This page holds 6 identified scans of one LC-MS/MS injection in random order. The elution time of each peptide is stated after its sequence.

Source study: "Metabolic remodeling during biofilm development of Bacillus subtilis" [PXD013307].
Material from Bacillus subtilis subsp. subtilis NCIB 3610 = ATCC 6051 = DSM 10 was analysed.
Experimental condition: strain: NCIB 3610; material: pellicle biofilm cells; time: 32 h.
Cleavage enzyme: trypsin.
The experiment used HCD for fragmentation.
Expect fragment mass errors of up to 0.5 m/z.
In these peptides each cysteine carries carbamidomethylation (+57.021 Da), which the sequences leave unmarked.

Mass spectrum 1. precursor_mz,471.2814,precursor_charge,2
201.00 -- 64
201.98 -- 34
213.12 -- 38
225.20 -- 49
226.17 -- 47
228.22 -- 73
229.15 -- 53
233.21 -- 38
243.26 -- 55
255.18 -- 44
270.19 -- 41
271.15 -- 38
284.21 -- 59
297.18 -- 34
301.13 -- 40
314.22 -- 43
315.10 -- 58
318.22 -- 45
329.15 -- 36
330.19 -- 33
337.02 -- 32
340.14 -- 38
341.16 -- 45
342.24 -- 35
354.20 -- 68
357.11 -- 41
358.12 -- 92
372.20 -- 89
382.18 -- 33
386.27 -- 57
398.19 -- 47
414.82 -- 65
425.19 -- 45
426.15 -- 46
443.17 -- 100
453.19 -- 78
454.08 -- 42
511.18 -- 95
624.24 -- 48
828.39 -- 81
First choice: LGFILNHK (confident, 99%)
Assignments:
201.00 -- 64 ?
201.98 -- 34 ?
213.12 -- 38 ?
225.20 -- 49 ?
226.17 -- 47 ?
228.22 -- 73 ?
229.15 -- 53 ?
233.21 -- 38 ?
243.26 -- 55 ?
255.18 -- 44 ?
270.19 -- 41 ?
271.15 -- 38 ?
284.21 -- 59 y2
297.18 -- 34 ?
301.13 -- 40 ?
314.22 -- 43 ?
315.10 -- 58 ?
318.22 -- 45 b3
329.15 -- 36 ?
330.19 -- 33 ?
337.02 -- 32 ?
340.14 -- 38 ?
341.16 -- 45 ?
342.24 -- 35 ?
354.20 -- 68 ?
357.11 -- 41 ?
358.12 -- 92 ?
372.20 -- 89 ?
382.18 -- 33 ?
386.27 -- 57 y6++
398.19 -- 47 y3
414.82 -- 65 y7++
425.19 -- 45 ?
426.15 -- 46 ?
443.17 -- 100 ?
453.19 -- 78 ?
454.08 -- 42 ?
511.18 -- 95 y4
624.24 -- 48 y5
828.39 -- 81 y7
Elution time: 33.8 minutes

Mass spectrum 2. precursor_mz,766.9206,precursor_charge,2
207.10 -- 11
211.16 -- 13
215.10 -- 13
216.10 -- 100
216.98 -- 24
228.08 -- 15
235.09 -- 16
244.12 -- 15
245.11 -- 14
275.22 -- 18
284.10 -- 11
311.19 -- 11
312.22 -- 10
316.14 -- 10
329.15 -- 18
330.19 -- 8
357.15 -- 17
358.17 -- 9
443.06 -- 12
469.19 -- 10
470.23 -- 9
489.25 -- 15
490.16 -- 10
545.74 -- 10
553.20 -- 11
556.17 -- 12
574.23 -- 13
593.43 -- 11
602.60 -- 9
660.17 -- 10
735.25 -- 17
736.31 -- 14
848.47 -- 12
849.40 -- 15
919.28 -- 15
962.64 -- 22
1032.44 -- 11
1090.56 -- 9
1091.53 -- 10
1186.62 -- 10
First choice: SQINELLMDTIKK (confident, 99%)
Assignments:
207.10 -- 11 ?
211.16 -- 13 ?
215.10 -- 13 ?
216.10 -- 100 b2
216.98 -- 24 ?
228.08 -- 15 ?
235.09 -- 16 ?
244.12 -- 15 ?
245.11 -- 14 ?
275.22 -- 18 y2
284.10 -- 11 ?
311.19 -- 11 b3-H2O
312.22 -- 10 ?
316.14 -- 10 ?
329.15 -- 18 b3
330.19 -- 8 ?
357.15 -- 17 ?
358.17 -- 9 ?
443.06 -- 12 b4
469.19 -- 10 ?
470.23 -- 9 ?
489.25 -- 15 y4
490.16 -- 10 ?
545.74 -- 10 y9++
553.20 -- 11 ?
556.17 -- 12 ?
574.23 -- 13 ?
593.43 -- 11 ?
602.60 -- 9 ?
660.17 -- 10 ?
735.25 -- 17 y6
736.31 -- 14 ?
848.47 -- 12 y7
849.40 -- 15 ?
919.28 -- 15 ?
962.64 -- 22 ?
1032.44 -- 11 ?
1090.56 -- 9 y9
1091.53 -- 10 ?
1186.62 -- 10 y10-H2O
Elution time: 44.5 minutes

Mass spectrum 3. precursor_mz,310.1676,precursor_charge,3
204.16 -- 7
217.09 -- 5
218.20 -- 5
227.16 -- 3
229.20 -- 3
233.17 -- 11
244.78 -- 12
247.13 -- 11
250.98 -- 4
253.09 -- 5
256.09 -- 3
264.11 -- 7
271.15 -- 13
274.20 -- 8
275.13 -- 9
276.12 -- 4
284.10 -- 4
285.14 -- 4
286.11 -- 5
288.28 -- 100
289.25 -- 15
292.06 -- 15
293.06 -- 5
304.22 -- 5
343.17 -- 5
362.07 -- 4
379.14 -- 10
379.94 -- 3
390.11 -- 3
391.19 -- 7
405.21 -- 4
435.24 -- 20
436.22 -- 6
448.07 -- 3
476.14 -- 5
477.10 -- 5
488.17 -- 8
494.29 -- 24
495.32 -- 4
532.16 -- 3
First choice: KYSDFIR (fairly confident, 95%)
Assignments:
204.16 -- 7 ?
217.09 -- 5 ?
218.20 -- 5 ?
227.16 -- 3 ?
229.20 -- 3 ?
233.17 -- 11 ?
244.78 -- 12 ?
247.13 -- 11 ?
250.98 -- 4 ?
253.09 -- 5 ?
256.09 -- 3 ?
264.11 -- 7 a2
271.15 -- 13 y2-NH3
274.20 -- 8 ?
275.13 -- 9 b2-NH3
276.12 -- 4 ?
284.10 -- 4 ?
285.14 -- 4 ?
286.11 -- 5 ?
288.28 -- 100 y2
289.25 -- 15 ?
292.06 -- 15 b2
293.06 -- 5 ?
304.22 -- 5 ?
343.17 -- 5 ?
362.07 -- 4 ?
379.14 -- 10 b3
379.94 -- 3 b3 iso1
390.11 -- 3 ?
391.19 -- 7 ?
405.21 -- 4 ?
435.24 -- 20 y3
436.22 -- 6 y3 iso1
448.07 -- 3 ?
476.14 -- 5 ?
477.10 -- 5 ?
488.17 -- 8 ?
494.29 -- 24 b4
495.32 -- 4 b4 iso1
532.16 -- 3 ?
Elution time: 25.3 minutes

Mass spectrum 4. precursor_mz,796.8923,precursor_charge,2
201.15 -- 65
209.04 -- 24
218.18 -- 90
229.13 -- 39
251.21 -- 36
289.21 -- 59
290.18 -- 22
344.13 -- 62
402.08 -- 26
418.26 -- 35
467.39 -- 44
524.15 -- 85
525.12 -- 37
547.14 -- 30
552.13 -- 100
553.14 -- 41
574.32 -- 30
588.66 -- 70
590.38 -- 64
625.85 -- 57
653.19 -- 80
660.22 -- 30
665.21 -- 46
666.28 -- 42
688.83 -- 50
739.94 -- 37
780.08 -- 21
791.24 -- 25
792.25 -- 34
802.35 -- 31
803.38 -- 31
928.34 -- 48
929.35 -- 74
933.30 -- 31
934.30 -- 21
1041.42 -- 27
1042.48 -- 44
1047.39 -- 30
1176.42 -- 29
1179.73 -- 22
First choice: DLDAHLHMLEEAAK (confident, 99%)
Assignments:
201.15 -- 65 a2
209.04 -- 24 ?
218.18 -- 90 y2
229.13 -- 39 b2
251.21 -- 36 ?
289.21 -- 59 y3
290.18 -- 22 ?
344.13 -- 62 b3
402.08 -- 26 ?
418.26 -- 35 y4
467.39 -- 44 b8++
524.15 -- 85 ?
525.12 -- 37 ?
547.14 -- 30 y5
552.13 -- 100 b5
553.14 -- 41 b5 iso1
574.32 -- 30 ?
588.66 -- 70 ?
590.38 -- 64 ?
625.85 -- 57 ?
653.19 -- 80 ?
660.22 -- 30 y6
665.21 -- 46 b6
666.28 -- 42 ?
688.83 -- 50 ?
739.94 -- 37 ?
780.08 -- 21 ?
791.24 -- 25 y7
792.25 -- 34 ?
802.35 -- 31 b7
803.38 -- 31 ?
928.34 -- 48 y8
929.35 -- 74 ?
933.30 -- 31 b8
934.30 -- 21 b8 iso1
1041.42 -- 27 y9
1042.48 -- 44 ?
1047.39 -- 30 ?
1176.42 -- 29 ?
1179.73 -- 22 ?
Elution time: 37.9 minutes

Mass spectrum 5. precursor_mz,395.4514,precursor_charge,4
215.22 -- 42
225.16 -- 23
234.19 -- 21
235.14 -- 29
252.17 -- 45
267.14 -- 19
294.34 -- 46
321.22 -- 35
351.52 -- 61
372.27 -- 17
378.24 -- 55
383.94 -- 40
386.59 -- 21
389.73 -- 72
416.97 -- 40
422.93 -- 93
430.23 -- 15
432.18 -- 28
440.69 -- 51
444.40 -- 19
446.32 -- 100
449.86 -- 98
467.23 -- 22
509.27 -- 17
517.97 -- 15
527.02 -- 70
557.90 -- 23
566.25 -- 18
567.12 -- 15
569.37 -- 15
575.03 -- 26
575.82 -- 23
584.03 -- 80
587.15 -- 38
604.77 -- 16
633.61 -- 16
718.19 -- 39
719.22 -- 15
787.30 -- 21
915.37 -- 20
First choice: ELAVNHQSLHESSK (confident, 99%)
Assignments:
215.22 -- 42 ?
225.16 -- 23 ?
234.19 -- 21 y2
235.14 -- 29 ?
252.17 -- 45 ?
267.14 -- 19 ?
294.34 -- 46 ?
321.22 -- 35 y3
351.52 -- 61 y9+++
372.27 -- 17 ?
378.24 -- 55 ?
383.94 -- 40 ?
386.59 -- 21 ?
389.73 -- 72 y10+++
416.97 -- 40 ?
422.93 -- 93 ?
430.23 -- 15 ?
432.18 -- 28 ?
440.69 -- 51 b8++
444.40 -- 19 ?
446.32 -- 100 y12+++
449.86 -- 98 y4
467.23 -- 22 ?
509.27 -- 17 ?
517.97 -- 15 ?
527.02 -- 70 b5 or y9++
557.90 -- 23 ?
566.25 -- 18 ?
567.12 -- 15 ?
569.37 -- 15 ?
575.03 -- 26 ?
575.82 -- 23 ?
584.03 -- 80 y10++
587.15 -- 38 y5
604.77 -- 16 ?
633.61 -- 16 y11++
718.19 -- 39 ?
719.22 -- 15 ?
787.30 -- 21 y7
915.37 -- 20 y8
Elution time: 19.0 minutes

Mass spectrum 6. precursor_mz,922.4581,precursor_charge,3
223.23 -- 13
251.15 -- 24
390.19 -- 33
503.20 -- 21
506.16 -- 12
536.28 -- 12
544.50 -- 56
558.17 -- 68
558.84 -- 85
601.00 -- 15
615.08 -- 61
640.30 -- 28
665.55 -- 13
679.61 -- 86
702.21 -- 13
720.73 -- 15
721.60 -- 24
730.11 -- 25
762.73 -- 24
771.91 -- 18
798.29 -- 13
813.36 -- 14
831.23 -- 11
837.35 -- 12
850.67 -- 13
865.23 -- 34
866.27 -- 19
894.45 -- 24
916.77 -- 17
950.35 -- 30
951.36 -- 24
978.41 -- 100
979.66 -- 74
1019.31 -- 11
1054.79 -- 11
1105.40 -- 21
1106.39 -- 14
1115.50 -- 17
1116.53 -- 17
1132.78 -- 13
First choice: YADRPVYIHLETTTGSYSAHLNEK (confident, 99%)
Assignments:
223.23 -- 13 ?
251.15 -- 24 ?
390.19 -- 33 y3
503.20 -- 21 y4
506.16 -- 12 b4
536.28 -- 12 ?
544.50 -- 56 ?
558.17 -- 68 b9++
558.84 -- 85 ?
601.00 -- 15 ?
615.08 -- 61 b10++
640.30 -- 28 y5
665.55 -- 13 ?
679.61 -- 86 ?
702.21 -- 13 b6
720.73 -- 15 ?
721.60 -- 24 ?
730.11 -- 25 b12++
762.73 -- 24 ?
771.91 -- 18 ?
798.29 -- 13 y7
813.36 -- 14 ?
831.23 -- 11 ?
837.35 -- 12 a7
850.67 -- 13 ?
865.23 -- 34 b7
866.27 -- 19 b7 iso1
894.45 -- 24 ?
916.77 -- 17 prec-H2O+++
950.35 -- 30 ?
951.36 -- 24 ?
978.41 -- 100 b8
979.66 -- 74 ?
1019.31 -- 11 ?
1054.79 -- 11 ?
1105.40 -- 21 y10
1106.39 -- 14 y10 iso1
1115.50 -- 17 b9
1116.53 -- 17 ?
1132.78 -- 13 ?
Elution time: 34.5 minutes